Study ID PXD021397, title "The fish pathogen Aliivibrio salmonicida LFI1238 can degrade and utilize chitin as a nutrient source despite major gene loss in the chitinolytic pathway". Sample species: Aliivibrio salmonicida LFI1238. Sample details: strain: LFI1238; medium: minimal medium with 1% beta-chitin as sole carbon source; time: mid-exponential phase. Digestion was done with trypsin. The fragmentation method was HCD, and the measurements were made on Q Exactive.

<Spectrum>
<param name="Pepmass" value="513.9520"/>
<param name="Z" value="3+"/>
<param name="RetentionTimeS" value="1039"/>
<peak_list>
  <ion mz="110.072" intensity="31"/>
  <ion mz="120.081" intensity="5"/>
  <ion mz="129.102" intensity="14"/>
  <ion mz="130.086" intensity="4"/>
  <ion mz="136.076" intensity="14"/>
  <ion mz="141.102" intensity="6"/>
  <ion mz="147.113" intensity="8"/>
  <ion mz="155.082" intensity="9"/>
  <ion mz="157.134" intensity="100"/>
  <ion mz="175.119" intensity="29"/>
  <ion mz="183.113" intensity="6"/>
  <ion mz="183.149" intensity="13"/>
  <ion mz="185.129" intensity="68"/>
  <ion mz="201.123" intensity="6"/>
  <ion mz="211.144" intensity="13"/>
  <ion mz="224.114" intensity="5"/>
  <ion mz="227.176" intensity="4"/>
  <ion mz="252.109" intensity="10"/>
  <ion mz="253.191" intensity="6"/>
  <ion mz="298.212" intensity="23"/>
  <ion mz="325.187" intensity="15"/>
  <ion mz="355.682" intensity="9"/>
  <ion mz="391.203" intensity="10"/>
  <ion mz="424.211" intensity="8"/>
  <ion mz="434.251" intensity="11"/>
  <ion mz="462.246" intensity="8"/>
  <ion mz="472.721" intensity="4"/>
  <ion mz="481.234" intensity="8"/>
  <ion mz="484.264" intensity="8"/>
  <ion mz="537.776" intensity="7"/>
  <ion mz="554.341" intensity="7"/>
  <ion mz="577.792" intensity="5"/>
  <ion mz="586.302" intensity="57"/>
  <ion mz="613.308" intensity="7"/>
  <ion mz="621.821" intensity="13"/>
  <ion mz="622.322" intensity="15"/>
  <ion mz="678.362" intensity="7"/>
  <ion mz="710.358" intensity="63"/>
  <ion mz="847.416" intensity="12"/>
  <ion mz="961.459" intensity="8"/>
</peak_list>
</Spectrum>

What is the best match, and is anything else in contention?
ALLAPLNHPETAHR
Posterior probability: 0.99
Competing matches: nothing close

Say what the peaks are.
y1 175.119
y4 484.264
y5 613.308
y6 710.358
y6++ 355.682
y7 847.416
y7++ 424.211
y8 961.459
y8++ 481.234
y9++ 537.776
y10++ 586.302
y11++ 621.821
y12++ 678.362
b2 185.129
b3 298.212
y8-NH3++ 472.721
y10-NH3++ 577.792
a2 157.134
internal PL-CO 183.149
internal PL 211.144
internal NH-CO 224.114
internal LL 227.176
internal NH 252.109
internal PLN 325.187
internal PLNH 462.246
imm H 110.072
y11++ isotope 622.322

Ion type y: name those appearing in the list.
y1, y4, y5, y6, y7, y8, y9, y10, y11 and y12.